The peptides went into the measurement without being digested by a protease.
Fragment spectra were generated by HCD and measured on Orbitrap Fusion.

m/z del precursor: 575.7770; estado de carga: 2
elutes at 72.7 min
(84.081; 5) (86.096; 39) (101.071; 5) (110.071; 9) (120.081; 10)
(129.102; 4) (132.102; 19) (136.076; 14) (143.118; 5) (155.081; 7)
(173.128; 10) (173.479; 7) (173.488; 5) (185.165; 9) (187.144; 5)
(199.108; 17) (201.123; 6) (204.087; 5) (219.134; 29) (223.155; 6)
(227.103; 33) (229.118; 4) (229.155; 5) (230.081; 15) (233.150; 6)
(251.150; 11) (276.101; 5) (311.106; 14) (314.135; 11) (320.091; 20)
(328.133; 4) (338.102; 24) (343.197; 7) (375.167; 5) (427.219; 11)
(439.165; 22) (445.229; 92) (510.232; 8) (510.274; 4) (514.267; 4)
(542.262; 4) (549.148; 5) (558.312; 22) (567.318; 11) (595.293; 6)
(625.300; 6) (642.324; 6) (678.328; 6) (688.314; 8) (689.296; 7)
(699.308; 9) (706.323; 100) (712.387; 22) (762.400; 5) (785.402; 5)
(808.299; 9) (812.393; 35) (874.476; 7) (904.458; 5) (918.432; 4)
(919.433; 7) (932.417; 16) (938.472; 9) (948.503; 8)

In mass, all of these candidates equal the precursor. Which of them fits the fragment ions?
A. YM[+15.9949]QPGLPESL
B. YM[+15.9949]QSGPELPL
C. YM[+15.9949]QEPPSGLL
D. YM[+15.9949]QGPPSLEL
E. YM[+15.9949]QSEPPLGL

YM[+15.9949]QPGLPESL, candidate A.

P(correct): 99%
Ions assigned:
ion	m/z
b6	706.323
y4	445.229
imm L/I	86.096
PE internal	227.103
y2	219.134
y7	712.387
y5	558.312
b3	439.165
y1	132.102
PE-CO internal	199.108
b8	932.417
imm Y	136.076
b2	311.106
PES internal	314.135
y4-H2O	427.219
b6-H2O	688.314
PG internal	155.081
b6-NH3	689.296
a6	678.328
b6-CH4SO	642.324
y2-H2O	201.123
M[+15.9949]Q internal	276.101
imm Q	101.071
b3-CH4SO	375.167